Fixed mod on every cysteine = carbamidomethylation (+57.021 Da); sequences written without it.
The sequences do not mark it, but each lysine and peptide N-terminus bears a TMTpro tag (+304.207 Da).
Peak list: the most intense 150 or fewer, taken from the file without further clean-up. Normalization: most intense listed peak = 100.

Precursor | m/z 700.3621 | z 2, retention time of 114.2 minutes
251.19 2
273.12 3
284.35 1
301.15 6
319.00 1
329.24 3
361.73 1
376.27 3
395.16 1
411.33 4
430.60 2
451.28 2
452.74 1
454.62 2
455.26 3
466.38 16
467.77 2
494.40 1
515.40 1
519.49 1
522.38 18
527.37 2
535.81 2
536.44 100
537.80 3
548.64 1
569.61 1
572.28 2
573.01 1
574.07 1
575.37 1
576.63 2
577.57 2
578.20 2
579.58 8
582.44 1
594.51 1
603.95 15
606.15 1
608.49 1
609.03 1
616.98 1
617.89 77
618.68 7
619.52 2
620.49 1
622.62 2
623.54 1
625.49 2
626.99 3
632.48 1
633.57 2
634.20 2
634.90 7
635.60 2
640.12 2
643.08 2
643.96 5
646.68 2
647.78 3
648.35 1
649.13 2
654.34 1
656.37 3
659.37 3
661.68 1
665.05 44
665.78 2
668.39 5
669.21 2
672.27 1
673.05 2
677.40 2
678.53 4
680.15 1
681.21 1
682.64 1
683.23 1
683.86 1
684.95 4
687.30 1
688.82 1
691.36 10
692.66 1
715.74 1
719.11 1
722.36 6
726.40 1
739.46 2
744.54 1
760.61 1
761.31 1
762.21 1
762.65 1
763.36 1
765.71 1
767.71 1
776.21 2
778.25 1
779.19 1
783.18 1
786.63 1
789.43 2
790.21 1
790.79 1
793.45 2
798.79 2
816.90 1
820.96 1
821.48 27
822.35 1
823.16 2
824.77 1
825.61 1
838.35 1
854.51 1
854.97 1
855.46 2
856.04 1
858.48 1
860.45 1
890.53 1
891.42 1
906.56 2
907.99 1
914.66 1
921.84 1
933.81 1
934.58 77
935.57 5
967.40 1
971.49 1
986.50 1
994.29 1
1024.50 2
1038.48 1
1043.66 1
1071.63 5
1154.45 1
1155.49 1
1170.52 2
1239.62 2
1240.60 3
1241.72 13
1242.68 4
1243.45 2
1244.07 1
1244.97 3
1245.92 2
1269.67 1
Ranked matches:
1. ACWVLHYF (very high, 99%)
PTMs: only the fixed ones; Explained intensity: 53%; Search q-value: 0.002; Source protein: Importin-7 (Ipo7, Q9EPL8)
Marked peaks: 329.24 (y2), 376.27 (b1), 466.38 (y3), 536.44 (b2), 579.58 (y4), 617.89 (b7(2+)), 678.53 (y5), 691.36 (precursor-18(2+)), 722.36 (b3), 821.48 (b4), 822.35 (b4 isotope), 934.58 (b5), 935.57 (b5 isotope), 1024.50 (y7), 1071.63 (b6)

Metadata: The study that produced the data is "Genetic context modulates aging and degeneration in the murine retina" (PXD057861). Sample: Mus musculus. The sample: material: retina; mixed conditions: nine mouse strains at 4, 12 and 18 months, both sexes, plus pooled carrier channel. Protein cleavage by trypsin. The peptide ions were fragmented by CID; the mass spectrometer was Orbitrap Eclipse. The fragment scans are low resolution (about ±0.5 m/z).